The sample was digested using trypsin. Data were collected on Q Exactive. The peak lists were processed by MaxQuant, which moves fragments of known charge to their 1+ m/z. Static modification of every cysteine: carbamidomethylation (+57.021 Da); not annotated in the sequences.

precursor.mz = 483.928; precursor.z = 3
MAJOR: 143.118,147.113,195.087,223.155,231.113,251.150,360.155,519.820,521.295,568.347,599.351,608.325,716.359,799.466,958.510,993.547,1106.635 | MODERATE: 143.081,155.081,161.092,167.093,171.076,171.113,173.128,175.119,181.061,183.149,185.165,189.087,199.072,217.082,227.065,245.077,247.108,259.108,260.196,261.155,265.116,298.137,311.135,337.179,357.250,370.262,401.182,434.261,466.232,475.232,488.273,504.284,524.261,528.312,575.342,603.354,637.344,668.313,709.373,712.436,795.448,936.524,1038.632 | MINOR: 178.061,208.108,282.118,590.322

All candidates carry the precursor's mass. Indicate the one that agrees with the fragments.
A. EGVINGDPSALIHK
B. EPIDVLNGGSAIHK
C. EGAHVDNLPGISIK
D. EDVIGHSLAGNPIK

Answer: D
How many b and y ions does each candidate match? 1 for A, 1 for B, 3 for C and 12 for D.

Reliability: 99%
Ions assigned: 147.113 (y1) | 217.082 (a2) | 227.065 (b2-H2O) | 245.077 (b2) | 260.196 (y2) | 282.118 (internal-GHS) | 357.250 (y3) | 488.273 (y10-H2O++) | 528.312 (y5) | 599.351 (y6) | 603.354 (y12++) | 712.436 (y7) | 799.466 (y8) | 936.524 (y9) | 993.547 (y10) | 1106.635 (y11)